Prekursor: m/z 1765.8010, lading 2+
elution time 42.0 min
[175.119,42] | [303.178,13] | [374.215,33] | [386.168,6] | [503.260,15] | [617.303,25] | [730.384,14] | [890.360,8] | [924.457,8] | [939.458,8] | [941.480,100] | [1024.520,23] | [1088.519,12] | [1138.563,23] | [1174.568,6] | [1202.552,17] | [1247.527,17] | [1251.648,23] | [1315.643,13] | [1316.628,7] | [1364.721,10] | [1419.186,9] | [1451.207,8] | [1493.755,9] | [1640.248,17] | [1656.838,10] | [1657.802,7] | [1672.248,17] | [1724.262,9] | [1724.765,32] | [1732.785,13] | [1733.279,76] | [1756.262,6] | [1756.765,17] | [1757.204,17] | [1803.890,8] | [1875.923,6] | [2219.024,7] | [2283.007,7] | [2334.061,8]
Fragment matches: 941.480 = y8; 175.119 = y1; 374.215 = y3; 617.303 = y5; 1138.563 = y10-64; 1024.520 = y9-64; 1251.648 = y11-64; 1247.527 = b11; 1202.552 = y10; 503.260 = y4; 730.384 = y6; 303.178 = y2; 1315.643 = y11; 1088.519 = y9; 1656.838 = y14-64; 1364.721 = y12-64; 890.360 = b8; 924.457 = y8-17; 386.168 = b4
Candidate: ADAQQN(deam)NFNKDQQSAFYEILNM(ox)PNLNEAQR with an M+2 precursor (low, 45%); alternatively ADAQQNN(deam)FNKDQQSAFYEILNM(ox)PNLNEAQR with an M+2 precursor (very low, 25%); alternatively ADAQQ(deam)NNFNKDQQSAFYEILNM(ox)PNLNEAQR with an M+2 precursor (very low, 15%)
Measured neutral mass: 3529.587 Da (M+2 peak)

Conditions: Digest: trypsin. The instrument was Q Exactive HF.